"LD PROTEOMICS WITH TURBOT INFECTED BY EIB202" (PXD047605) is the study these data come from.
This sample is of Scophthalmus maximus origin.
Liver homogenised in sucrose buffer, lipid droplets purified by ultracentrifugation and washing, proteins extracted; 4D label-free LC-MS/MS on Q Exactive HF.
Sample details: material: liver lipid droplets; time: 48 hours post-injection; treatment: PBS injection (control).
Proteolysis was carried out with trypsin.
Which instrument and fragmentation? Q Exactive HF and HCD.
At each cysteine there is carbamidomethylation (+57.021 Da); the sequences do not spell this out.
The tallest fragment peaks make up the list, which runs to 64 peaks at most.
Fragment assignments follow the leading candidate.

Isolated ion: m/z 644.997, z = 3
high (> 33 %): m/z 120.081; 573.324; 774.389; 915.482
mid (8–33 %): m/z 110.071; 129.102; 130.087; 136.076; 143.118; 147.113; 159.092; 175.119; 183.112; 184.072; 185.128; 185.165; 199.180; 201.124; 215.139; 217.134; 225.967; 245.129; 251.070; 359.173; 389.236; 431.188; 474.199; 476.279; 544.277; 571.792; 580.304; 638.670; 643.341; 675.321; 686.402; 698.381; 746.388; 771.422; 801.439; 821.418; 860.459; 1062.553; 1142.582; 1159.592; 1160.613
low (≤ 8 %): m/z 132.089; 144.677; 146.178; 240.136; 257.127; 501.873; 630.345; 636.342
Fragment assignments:
m/z 147.11: y1 +K
m/z 389.24: y3 +LE
m/z 476.28: y4 +S
m/z 573.32: y5 +P
m/z 686.40: y6 +I
m/z 801.44: y7 +D
m/z 915.48: y8 +N
m/z 1062.55: y9 +F
m/z 1159.59: y10 +P
m/z 580.30: y10^2
m/z 675.32: b6
m/z 774.39: b7 +V
m/z 129.10: y1-H2O
m/z 130.09: y1-NH3
m/z 1142.58: y10-NH3
m/z 571.79: y10-NH3^2
m/z 746.39: a7
m/z 183.11: internal-SL-H2O
m/z 201.12: internal-SL
m/z 217.13: internal-PF-CO
m/z 245.13: internal-PF
m/z 359.17: internal-PFN
m/z 474.20: internal-PFND
m/z 544.28: internal-PGFEL
m/z 120.08: immonium F
Sequences that fit:
* MPGFELVPFNDIPSLEK - 99%
Modified residues: none | Elemental formula: C90H137N19O26S | Calculated mass: 1931.9703 Da | Intensity explained: 66% | Cleavages seen: 10 of 16 | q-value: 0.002 | Measured neutral mass: 1931.969 Da | Order not fixed by the main ion series: M1-L6, L15-E16